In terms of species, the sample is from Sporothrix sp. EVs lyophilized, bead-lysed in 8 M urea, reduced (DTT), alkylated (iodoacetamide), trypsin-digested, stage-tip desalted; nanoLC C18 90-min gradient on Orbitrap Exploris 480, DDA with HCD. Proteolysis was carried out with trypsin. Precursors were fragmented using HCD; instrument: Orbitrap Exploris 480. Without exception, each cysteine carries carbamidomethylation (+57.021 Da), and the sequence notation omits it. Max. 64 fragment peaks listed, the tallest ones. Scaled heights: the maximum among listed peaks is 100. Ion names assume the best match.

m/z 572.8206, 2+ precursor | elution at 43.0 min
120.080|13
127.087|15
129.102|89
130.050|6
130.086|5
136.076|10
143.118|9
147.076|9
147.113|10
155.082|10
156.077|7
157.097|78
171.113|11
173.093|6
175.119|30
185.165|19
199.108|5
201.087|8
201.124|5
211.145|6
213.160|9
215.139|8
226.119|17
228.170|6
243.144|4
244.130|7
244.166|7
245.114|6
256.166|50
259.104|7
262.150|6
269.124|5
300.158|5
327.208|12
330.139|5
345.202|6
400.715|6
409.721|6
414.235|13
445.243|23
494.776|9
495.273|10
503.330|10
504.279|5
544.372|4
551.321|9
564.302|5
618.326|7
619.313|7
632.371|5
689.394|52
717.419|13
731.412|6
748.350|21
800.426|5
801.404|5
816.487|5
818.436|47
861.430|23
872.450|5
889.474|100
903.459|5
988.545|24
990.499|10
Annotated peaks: 175.119 (y1); 503.330 (y4); 632.371 (y5); 689.394 (y6); 345.202 (y6^2+); 818.436 (y7); 409.721 (y7^2+); 889.474 (y8); 445.243 (y8^2+); 988.545 (y9); 494.776 (y9^2+); 157.097 (b1); 256.166 (b2); 327.208 (b3); 800.426 (y7-18); 801.404 (y7-17); 400.715 (y7-18^2+); 872.450 (y8-17); 129.102 (a1); 228.170 (a2); 564.302 (precursor-17^2+); 143.118 (int(VA-28)); 171.113 (int(VA)); 173.093 (int(AE-28)); 201.087 (int(AE)); 201.124 (int(TV)); 300.158 (int(VAE))
Peptide call: [Carbamyl]-LVAEGETVKR (0.90)
Modifications: carbamylation on the N-terminus | Chemical formula: C48H85N15O17 | Monoisotopic mass: 1143.6248 Da | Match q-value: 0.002 | Order not fixed by the main ion series: T7-K9